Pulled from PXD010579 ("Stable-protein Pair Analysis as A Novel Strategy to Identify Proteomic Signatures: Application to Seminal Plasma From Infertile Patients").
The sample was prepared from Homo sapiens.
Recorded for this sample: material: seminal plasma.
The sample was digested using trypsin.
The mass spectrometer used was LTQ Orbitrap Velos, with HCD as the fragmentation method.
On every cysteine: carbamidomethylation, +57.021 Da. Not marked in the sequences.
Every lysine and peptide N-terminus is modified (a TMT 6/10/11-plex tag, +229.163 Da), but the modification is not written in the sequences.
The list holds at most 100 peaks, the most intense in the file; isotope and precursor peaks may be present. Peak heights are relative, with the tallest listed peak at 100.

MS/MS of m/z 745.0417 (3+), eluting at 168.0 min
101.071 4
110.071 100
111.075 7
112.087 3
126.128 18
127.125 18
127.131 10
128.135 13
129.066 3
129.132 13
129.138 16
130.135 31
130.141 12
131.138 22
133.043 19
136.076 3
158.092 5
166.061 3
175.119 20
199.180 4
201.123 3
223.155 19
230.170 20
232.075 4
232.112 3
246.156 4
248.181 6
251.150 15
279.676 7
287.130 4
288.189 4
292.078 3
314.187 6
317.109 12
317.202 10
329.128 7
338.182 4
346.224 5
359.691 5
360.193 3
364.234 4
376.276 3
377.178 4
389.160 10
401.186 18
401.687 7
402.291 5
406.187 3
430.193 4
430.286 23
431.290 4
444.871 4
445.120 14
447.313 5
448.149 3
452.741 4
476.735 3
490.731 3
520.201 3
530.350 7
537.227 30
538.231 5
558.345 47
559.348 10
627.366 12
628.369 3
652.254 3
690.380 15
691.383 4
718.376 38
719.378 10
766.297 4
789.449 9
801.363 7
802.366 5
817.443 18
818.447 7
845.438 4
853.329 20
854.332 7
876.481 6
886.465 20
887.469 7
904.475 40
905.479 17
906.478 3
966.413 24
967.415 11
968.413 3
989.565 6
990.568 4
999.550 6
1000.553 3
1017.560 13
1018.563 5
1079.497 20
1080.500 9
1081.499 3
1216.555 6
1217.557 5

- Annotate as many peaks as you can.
  101.071  imm Q
110.071  imm H
111.075  imm H iso1
112.087  imm R-NH3
126.128  reporter
127.125  reporter
127.131  reporter
128.135  reporter
129.132  reporter
129.138  reporter
130.135  reporter
130.141  reporter
131.138  reporter
133.043  imm C(cam)
158.092  y1-NH3
175.119  y1
201.123  int. SL
223.155  int. LH-CO
230.170  whole tag
232.075  int. CA
246.156  y2
251.150  int. LH
292.078  int. MC
317.109  int. SND
317.202  b1
338.182  int. SLH
364.234  int. LHL
389.160  y3-NH3
402.291  a2
406.187  y3
430.193  int. LSND
430.286  b2
431.290  b2 iso1
448.149  int. SNDM
520.201  y4-NH3
530.350  a3
537.227  y4
538.231  y4 iso1
558.345  b3
559.348  b3 iso1
652.254  y5
690.380  a4
691.383  a4 iso1
718.376  b4
719.378  b4 iso1
766.297  y6
789.449  a5
817.443  b5
818.447  b5 iso1
853.329  y7
854.332  y7 iso1
876.481  a6
886.465  b6-H2O
887.469  b6-H2O iso1
904.475  b6
905.479  b6 iso1
906.478  b6 iso2
966.413  y8
967.415  y8 iso1
968.413  y8 iso2
989.565  a7
990.568  a7 iso1
999.550  b7-H2O
1000.553  b7-H2O iso1
1017.560  b7
1018.563  b7 iso1
1079.497  y9
1080.500  y9 iso1
1081.499  y9 iso2
1216.555  y10
1217.557  y10 iso1

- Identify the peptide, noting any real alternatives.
  SLQCVSLHLLSNDMCAR
ID confidence: near certain
Next best: n/a